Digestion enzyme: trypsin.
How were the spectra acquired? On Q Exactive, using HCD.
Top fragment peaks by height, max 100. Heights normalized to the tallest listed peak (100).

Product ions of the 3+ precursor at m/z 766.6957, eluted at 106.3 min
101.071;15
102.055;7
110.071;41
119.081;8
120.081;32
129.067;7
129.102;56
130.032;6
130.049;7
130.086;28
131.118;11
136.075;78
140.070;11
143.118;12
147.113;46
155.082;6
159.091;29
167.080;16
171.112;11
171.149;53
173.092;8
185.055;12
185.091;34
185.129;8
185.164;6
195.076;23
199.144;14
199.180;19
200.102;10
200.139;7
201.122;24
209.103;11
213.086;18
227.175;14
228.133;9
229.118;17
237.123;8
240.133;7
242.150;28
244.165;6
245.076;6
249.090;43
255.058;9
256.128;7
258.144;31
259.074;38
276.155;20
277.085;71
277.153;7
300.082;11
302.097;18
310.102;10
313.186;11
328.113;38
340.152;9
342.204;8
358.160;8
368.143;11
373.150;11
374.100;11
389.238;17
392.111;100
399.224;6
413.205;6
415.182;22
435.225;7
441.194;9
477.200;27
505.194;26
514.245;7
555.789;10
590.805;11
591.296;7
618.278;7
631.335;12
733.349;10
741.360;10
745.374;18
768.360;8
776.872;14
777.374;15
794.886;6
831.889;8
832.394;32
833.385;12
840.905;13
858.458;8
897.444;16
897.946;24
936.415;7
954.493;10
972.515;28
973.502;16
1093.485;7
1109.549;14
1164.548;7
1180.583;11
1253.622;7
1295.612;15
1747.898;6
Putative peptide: M[Oxidation]EDIIQAWDAHNLNNQLEK - 99%
Chemical formula: C98H152N28O34S
Monoisotopic mass: 2297.0746 Da
Precursor error: -4.1 ppm
Precursor neutral mass: 2297.065 Da
Order not fixed by the main ion series: M1-E2, N15-Q16
Fragment matches: 101.071 [immonium Q], 102.055 [immonium E], 110.071 [immonium H], 129.102 [y1-18], 130.086 [y1-17], 147.113 [y1], 159.091 [immonium W], 199.180 [II-28 internal], 200.102 [QA internal], 200.139 [NL-28 internal], 201.122 [DI-28 internal], 209.103 [AH internal], 213.086 [b2-64], 227.175 [II internal], 228.133 [NL internal], 229.118 [DI internal], 242.150 [IQ internal], 245.076 [ED internal], 249.090 [a2], 258.144 [y2-18], 259.074 [b2-18], 276.155 [y2], 277.085 [b2], 313.186 [IQA internal], 328.113 [b3-64], 340.152 [EDI-18 internal], 358.160 [EDI internal], 373.150 [AWD internal], 374.100 [b3-18], 389.238 [y3], 392.111 [b3], 441.194 [b4-64], 477.200 [a4], 505.194 [b4], 590.805 [y10(2+)], 618.278 [b5], 631.335 [y5], 741.360 [y12(2+)], 745.374 [y6], 768.360 [b13-18(2+)], 776.872 [y13(2+)], 777.374 [y13(2+) isotope], 831.889 [y14-18(2+)], 832.394 [y14-17(2+)], 840.905 [y14(2+)], 858.458 [y7], 897.444 [y15(2+)], 897.946 [y15(2+) isotope], 954.493 [y8-18], 972.515 [y8], 1109.549 [y9], 1295.612 [y11]